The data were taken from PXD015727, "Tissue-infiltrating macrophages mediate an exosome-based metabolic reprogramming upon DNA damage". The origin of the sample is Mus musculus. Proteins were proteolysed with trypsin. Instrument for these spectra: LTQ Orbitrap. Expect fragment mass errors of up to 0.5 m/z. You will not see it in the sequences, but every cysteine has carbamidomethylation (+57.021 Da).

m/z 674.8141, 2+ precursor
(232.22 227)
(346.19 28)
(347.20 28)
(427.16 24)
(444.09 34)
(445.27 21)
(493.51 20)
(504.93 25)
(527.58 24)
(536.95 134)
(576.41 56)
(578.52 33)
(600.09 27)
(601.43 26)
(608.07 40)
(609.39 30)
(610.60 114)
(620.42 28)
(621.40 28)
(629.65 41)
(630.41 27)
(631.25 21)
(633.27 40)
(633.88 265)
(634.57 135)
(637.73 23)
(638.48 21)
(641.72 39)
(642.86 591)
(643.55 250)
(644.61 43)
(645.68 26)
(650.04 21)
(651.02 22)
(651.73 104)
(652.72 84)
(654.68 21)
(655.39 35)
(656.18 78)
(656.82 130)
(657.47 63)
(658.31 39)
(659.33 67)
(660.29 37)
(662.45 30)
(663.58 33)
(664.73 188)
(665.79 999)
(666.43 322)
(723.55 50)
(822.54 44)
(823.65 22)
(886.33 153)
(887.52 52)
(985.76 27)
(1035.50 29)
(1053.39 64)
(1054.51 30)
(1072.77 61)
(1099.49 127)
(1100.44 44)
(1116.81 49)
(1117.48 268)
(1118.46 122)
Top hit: EFSVYM(ox)TKDGR (99%)
PTMs: oxidation on M6
Elemental formula: C58H89N15O20S
Mass error: +0.6 ppm
Explained intensity: 40%
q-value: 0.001
Source protein: Aspartate aminotransferase, mitochondrial (Got2, P05202)
Location: 397-407
Organism: Mus musculus
Explained peaks: 232.22 (y2+), 347.20 (y3+), 576.41 (y5+), 723.55 (y6+), 886.33 (y7+), 536.95 (y9++), 610.60 (y10++), 1117.48 (b9+), 346.19 (b3-H2O+), 1099.49 (b9-H2O+), 665.79 (p-H2O++), 887.52 (y7+ isotope), 1118.46 (b9+ isotope)